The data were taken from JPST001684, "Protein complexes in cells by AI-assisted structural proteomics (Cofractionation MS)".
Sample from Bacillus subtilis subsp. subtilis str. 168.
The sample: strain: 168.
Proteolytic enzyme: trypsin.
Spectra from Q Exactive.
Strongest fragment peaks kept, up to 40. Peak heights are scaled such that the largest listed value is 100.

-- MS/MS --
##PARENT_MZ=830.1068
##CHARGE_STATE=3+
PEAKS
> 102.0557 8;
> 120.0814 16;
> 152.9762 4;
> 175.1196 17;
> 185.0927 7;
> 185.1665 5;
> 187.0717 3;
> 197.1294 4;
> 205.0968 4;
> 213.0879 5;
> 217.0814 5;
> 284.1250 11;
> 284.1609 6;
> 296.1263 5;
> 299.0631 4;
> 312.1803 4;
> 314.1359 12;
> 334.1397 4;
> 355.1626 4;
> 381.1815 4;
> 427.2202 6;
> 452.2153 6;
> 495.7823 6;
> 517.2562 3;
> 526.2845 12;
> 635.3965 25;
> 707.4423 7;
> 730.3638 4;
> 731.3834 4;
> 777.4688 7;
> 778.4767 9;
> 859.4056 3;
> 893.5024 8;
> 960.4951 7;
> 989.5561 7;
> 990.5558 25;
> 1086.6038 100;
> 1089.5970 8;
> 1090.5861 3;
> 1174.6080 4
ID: FGESLTIEPSEIVPPDAAPILHR (confidence 90%)
Mods: none; Molecular formula: C113H178N28O35; Intensity explained: 72%; Bonds covered: 8 of 22; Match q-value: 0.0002; Protein: TPR repeat-containing protein YsoA (ysoA, P94569)
Fragment ions:
| m/z | ion |
|---|---|
| 175.12 | y1+ |
| 312.18 | y2+ |
| 635.40 | y5+ |
| 777.47 | y7+ |
| 989.56 | y9+ |
| 1086.60 | y10+ |
| 205.10 | b2+ |
| 334.14 | b3+ |
| 730.36 | b7-H2O+ |
| 859.41 | b8-H2O+ |
| 185.09 | PS internal |
| 187.07 | GE internal |
| 197.13 | VP internal |
| 213.09 | PD internal |
| 217.08 | ES internal |
| 284.13 | PDA internal |
| 296.13 | EPS-H2O internal |
| 314.14 | EPS internal |
| 355.16 | PDAA internal |
| 427.22 | IEPS internal |
| 452.22 | PPDAA internal |
| 526.28 | PSEIV internal |
| 102.06 | imm. E |
| 120.08 | imm. F |